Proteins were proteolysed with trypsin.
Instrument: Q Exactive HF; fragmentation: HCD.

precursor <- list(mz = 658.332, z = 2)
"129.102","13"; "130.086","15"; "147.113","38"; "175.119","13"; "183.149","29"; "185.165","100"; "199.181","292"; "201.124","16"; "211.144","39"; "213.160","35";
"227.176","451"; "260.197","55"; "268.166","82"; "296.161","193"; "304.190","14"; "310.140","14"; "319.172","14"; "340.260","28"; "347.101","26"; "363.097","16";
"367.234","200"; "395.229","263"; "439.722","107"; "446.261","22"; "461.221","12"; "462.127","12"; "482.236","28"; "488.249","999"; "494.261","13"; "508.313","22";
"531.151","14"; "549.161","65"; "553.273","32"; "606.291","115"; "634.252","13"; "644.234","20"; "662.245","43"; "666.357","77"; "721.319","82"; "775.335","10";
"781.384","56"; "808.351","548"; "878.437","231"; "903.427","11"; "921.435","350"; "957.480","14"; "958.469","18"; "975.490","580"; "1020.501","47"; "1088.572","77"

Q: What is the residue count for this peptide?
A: 12 residues in total.

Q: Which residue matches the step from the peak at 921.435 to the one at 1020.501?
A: The spacing comes out at 99.066. That corresponds to valine (V), residue mass 99.068.

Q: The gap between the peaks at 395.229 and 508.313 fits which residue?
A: Gap of 113.084 observed, consistent with residue mass 113.084 for leucine or isoleucine (L/I).

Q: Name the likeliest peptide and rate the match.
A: [Gln->pyro-Glu]-QAIVISDC[Carbamidomethyl]GEIK - 99%

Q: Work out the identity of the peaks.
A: 129.102 y1-H2O | 130.086 y1-NH3 | 147.113 y1 | 260.197 y2 | 268.166 a3 | 296.161 b3 | 347.101 C[Carbamidomethyl]GE internal | 363.097 SDC[Carbamidomethyl] internal | 367.234 a4 | 395.229 b4 | 446.261 y4 | 461.221 y8++ | 462.127 DC[Carbamidomethyl]GE internal | 508.313 b5 | 606.291 y5 | 721.319 y6 | 808.351 y7 | 903.427 y8-H2O | 921.435 y8 | 1020.501 y9
Probable second peptide in the scan: LIIPPDLAYGSR, 2+, precursor 657.87. Ions: 175.119 y1 | 227.176 b2 | 319.172 y3 | 340.260 b3 | 482.236 y4 | 553.273 y5 | 666.357 y6 | 781.384 y7 | 878.437 y8 | 975.490 y9 | 1088.572 y10